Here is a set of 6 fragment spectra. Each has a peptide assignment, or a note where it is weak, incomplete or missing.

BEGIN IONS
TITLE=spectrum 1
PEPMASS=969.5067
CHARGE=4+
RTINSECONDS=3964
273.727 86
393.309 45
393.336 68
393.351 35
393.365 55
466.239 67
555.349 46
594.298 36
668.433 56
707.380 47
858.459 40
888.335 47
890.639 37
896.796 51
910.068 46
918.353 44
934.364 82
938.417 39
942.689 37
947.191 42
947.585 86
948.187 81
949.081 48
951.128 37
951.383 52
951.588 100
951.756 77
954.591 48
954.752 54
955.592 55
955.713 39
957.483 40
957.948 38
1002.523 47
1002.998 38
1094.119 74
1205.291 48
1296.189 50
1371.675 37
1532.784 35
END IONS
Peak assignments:
466.239	y4
594.298	y5
707.380	y6
957.483	y8
555.349	b5
668.433	b6
1094.119	b19^2
1296.189	b23^2
1002.523	b27^3
1205.291	b32^3
Suggested sequence: (+43.01)-LITLAIPVNKPGRFESFFLSSTEAQQSYLQGFSR
Confidence in the match: less likely

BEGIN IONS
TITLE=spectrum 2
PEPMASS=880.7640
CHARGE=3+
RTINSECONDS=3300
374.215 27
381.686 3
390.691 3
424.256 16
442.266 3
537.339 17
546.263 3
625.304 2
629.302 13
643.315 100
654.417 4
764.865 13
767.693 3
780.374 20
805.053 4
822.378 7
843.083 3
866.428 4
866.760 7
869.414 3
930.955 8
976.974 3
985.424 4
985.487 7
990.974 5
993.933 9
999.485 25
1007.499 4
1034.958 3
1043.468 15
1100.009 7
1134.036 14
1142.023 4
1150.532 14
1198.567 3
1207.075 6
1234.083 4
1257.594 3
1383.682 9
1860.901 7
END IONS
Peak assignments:
374.215	y3
546.263	y5
643.315	y6
780.374	y7
390.691	y7^2
1007.499	y9
1257.594	y11
629.302	y11^2
764.865	y13^2
822.378	y14^2
993.933	y17^2
1043.468	y18^2
1100.009	y19^2
1150.532	y20^2
1207.075	y21^2
805.053	y21^3
442.266	b4
654.417	b6
1383.682	b12
1860.901	b16
930.955	b16^2
999.485	b17^2
1134.036	b20^2
625.304	y6-H2O
381.686	y7-H2O^2
985.424	y17-NH3^2
1034.958	y18-NH3^2
1142.023	y20-NH3^2
1198.567	y21-NH3^2
424.256	b4-H2O
537.339	b5-H2O
990.974	b17-NH3^2
Suggested sequence: (+43.01)-AILTLVNNDDRDSYNLHPGDAQR
Confidence in the match: more likely than not

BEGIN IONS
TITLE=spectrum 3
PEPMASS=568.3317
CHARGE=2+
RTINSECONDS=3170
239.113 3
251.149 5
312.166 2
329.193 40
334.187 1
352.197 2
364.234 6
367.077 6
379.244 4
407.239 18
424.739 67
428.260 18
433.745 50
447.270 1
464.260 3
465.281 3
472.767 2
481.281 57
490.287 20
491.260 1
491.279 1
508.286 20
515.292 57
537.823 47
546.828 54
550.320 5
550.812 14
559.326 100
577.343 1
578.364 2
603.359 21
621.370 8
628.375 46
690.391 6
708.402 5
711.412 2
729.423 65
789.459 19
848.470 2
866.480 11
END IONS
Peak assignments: no assignments
Suggested sequence: no reliable match

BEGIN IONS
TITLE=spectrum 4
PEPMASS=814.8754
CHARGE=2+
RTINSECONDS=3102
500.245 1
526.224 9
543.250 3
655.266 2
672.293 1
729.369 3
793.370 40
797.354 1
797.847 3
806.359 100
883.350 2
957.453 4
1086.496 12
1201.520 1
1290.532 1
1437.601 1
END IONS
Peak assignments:
729.369	y5
957.453	y7
1086.496	y8
1201.520	y9
543.250	b4
672.293	b5
526.224	b4-NH3
655.266	b5-NH3
883.350	b7-NH3
1290.532	b10-NH3
1437.601	b11-NH3
806.359	precursor-NH3^2
Suggested sequence: (+43.01)-VREDENNPFYFR
Confidence in the match: about even

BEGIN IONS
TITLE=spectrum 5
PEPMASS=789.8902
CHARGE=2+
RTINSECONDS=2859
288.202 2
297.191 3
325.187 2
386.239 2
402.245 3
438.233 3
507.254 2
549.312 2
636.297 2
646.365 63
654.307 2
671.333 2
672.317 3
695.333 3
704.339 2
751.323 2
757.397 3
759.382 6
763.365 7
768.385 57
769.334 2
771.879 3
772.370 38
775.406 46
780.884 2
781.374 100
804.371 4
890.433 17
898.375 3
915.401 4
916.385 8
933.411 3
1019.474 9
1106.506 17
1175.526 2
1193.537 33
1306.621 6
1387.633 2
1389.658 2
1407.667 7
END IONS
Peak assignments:
288.202	y2
402.245	y3
549.312	y4
646.365	y5
775.406	y6
890.433	y7
1019.474	y8
1106.506	y9
1193.537	y10
1306.621	y11
1407.667	y12
704.339	y12^2
386.239	b3
804.371	b7
933.411	b8
757.397	y6-H2O
1175.526	y10-H2O
1389.658	y12-H2O
695.333	y12-H2O^2
671.333	b6-H2O
672.317	b6-NH3
915.401	b8-H2O
916.385	b8-NH3
1387.633	b12-NH3
780.884	precursor-H2O^2
781.374	precursor-NH3^2
Suggested sequence: (+43.01)-KTISSEDEPFNLR
Confidence in the match: highly likely
Calculated monoisotopic mass: 1577.7686 Da | Bonds covered: 11 of 12 | Order taken from the database: L12-R13

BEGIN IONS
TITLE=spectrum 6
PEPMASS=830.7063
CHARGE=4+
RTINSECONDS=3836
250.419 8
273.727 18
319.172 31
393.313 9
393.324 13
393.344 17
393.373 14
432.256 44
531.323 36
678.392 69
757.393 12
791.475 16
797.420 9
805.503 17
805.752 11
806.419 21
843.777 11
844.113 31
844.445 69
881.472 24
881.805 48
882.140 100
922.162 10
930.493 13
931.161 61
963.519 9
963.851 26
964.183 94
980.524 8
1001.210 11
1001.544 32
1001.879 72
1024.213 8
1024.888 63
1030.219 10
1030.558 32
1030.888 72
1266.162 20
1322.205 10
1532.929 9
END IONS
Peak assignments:
319.172	y3
432.256	y4
531.323	y5
678.392	y6
791.475	y7
843.777	b22^3
881.472	b23^3
930.493	b24^3
963.519	b25^3
1001.210	b26^3
1030.219	b27^3
844.113	b22^3 M+1
844.445	b22^3 M+2
881.805	b23^3 M+1
882.140	b23^3 M+2
963.851	b25^3 M+1
1001.544	b26^3 M+1
1001.879	b26^3 M+2
1030.558	b27^3 M+1
1030.888	b27^3 M+2
Suggested sequence: (+43.01)-IVQFQSKPNTILLPHHADADFLLFVLSGR
Confidence in the match: about even

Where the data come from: Digested with trypsin. Fragmentation by CID; spectra measured on LTQ Orbitrap.